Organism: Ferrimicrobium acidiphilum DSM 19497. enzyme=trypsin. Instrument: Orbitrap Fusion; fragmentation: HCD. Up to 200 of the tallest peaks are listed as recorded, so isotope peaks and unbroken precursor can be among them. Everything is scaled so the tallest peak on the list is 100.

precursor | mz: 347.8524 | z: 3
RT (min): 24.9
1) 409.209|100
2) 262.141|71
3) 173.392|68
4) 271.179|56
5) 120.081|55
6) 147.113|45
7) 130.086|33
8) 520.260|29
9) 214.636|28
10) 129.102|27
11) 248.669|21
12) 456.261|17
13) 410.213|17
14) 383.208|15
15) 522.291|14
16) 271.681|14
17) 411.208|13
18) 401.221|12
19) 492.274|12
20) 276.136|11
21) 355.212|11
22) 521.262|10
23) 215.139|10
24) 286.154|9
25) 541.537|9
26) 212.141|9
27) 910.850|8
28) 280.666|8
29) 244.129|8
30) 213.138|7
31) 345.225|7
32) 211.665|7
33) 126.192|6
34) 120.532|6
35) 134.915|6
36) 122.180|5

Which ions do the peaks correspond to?
147.113 → y_1 +K
262.141 → y_2 +D
409.209 → y_3 +F
522.291 → y_4 +I
276.136 → b_2 +M[Oxidation]K
520.260 → b_4 +PF
129.102 → y_1-18
130.086 → y_1-17
244.129 → y_2-18
212.141 → b_2-64
456.261 → b_4-64
120.081 → imm F
410.213 → y_3 M+1
521.262 → b_4 M+1

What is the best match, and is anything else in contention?
M[Oxidation]KPFIFDK
Confidence: near certain

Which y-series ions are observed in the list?
y1, y2, y3 and y4.

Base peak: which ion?
What appears at m/z 409.209 is y_3, namely the last 3 residues (FDK), charge 1+.